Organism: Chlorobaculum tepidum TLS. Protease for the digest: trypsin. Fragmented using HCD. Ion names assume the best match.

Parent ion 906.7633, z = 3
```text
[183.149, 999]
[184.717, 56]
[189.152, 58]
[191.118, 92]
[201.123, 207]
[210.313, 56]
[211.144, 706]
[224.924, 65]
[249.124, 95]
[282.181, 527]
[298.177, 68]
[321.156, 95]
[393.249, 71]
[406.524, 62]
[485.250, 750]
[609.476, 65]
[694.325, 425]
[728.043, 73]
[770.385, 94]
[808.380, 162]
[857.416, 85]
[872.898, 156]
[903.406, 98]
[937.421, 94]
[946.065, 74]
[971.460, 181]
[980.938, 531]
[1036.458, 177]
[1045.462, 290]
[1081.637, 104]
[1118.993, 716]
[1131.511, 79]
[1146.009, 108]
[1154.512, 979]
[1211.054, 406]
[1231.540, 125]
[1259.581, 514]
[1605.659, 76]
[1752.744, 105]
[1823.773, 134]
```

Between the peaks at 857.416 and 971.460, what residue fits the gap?
The peaks are 114.044 apart, matching asparagine (N) with residue mass 114.043.

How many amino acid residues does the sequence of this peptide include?
Peptide length = 23 residues.

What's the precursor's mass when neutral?
First m/z − 1.00728, then × 3: 2717.268 Da.

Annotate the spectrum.
y3 +FYR at 485.250 | y6 +GLD at 770.385 | y7 +S at 857.416 | y8 +N at 971.460 | y10 +ME at 1231.540 | y11++ +R at 694.325 | y13++ +LD at 808.380 | y14++ +E at 872.898 | y15++ +E at 937.421 | y16++ +S at 980.938 | y17++ +E at 1045.462 | y18++ +F at 1118.993 | y19++ +A at 1154.512 | y20++ +L at 1211.054 | y21++ +P at 1259.581 | b2 +SL at 201.123 | b3 +P at 298.177 | y2-NH3 at 321.156 | y17-H2O++ at 1036.458 | y19-NH3++ at 1146.009 | b4-H2O at 393.249 | internal LP-CO at 183.149 | internal LP at 211.144 | internal PLA at 282.181

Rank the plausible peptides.
SLPLAFESEELDRMENSGLDFYR
Match confidence: 0.99